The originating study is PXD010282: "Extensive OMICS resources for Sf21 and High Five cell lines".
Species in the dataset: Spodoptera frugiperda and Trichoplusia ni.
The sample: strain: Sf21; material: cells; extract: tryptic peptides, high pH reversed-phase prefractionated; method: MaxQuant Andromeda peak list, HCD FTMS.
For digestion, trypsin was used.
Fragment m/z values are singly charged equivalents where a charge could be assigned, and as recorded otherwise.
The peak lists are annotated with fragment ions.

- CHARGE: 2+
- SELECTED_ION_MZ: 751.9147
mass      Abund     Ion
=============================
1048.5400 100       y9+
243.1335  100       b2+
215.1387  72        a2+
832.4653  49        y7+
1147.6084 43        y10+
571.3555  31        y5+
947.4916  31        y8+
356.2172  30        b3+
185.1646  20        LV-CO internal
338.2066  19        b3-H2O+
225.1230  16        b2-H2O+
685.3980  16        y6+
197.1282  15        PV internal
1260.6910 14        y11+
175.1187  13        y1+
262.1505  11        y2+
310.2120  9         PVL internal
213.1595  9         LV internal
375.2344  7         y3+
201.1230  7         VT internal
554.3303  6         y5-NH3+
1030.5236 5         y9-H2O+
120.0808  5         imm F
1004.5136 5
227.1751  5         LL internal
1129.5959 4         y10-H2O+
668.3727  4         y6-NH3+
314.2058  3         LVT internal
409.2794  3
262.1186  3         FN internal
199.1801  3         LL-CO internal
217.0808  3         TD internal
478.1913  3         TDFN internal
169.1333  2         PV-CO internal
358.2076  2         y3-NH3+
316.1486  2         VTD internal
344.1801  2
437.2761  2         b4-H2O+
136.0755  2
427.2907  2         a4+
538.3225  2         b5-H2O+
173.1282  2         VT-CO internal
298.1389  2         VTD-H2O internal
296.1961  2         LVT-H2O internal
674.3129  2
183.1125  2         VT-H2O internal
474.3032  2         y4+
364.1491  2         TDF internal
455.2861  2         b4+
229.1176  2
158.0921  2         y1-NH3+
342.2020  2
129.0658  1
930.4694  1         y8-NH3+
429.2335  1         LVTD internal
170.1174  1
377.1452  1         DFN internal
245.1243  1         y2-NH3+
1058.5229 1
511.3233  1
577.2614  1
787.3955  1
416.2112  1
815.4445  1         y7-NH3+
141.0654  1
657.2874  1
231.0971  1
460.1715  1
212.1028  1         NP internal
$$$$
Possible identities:
* ELLVTDFNPVLSR (0.99)
Modifications: none; Share of listed intensity explained: 96%; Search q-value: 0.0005; Taxon: Spodoptera frugiperda